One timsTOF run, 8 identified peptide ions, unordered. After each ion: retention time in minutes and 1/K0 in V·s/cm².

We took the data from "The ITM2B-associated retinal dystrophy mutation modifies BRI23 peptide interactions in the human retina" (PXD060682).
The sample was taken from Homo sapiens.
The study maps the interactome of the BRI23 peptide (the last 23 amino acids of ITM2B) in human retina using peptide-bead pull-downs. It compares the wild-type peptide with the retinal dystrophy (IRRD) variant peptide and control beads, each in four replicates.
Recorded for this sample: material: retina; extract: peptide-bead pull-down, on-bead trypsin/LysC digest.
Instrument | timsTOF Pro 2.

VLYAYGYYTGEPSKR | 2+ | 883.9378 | 23.1 min | 1.176
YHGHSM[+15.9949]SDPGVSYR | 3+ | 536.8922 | 7.4 min | 0.782
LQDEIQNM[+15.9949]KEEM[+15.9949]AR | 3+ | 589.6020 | 22.8 min | 0.823
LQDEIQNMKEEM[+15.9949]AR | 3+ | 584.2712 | 22.8 min | 0.835
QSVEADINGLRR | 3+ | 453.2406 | 19.0 min | 0.771
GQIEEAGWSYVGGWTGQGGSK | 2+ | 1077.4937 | 34.0 min | 1.197
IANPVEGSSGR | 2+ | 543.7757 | 10.5 min | 0.834
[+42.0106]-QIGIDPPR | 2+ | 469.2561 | 15.6 min | 0.772